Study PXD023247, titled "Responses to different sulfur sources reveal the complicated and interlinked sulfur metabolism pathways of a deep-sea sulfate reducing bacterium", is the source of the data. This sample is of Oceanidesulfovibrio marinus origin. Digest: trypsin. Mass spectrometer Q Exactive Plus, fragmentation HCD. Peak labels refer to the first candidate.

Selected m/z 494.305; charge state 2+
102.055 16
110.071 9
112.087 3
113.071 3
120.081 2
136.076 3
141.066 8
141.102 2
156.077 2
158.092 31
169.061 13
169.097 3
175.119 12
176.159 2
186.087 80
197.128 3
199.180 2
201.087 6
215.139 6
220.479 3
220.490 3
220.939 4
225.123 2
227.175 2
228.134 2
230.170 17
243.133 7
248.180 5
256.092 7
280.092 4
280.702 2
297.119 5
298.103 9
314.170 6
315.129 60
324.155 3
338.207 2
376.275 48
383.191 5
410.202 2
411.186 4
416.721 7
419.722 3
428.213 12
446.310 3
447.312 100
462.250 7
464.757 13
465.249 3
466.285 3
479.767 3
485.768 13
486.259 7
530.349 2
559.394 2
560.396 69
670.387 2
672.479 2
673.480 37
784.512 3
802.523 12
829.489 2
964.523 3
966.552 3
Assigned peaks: 376.275 is y1 +K[+229.1629] | 447.312 is y2 +A | 560.396 is y3 +L | 673.480 is y4 +L | 802.523 is y5 +E | 186.087 is b2 +NA | 315.129 is b3 +E | 428.213 is b4 +L | 784.512 is y5-H2O | 169.061 is b2-NH3 | 297.119 is b3-H2O | 298.103 is b3-NH3 | 410.202 is b4-H2O | 411.186 is b4-NH3 | 158.092 is a2 | 199.180 is internal LL-CO | 201.087 is internal AE | 215.139 is internal EL-CO | 225.123 is internal EL-H2O | 227.175 is internal LL | 243.133 is internal EL | 314.170 is internal AEL | 102.055 is E immonium | 230.170 is cleaved tag
Suggested sequence: NAELLAK[+229.1629] (confident, 99%)
Modifications: a TMT 6/10/11-plex tag on K7
Formula: C41[13C]4H79N10[15N]O13
Explained intensity: 76%
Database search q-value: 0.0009
Order taken from the database: N1-A2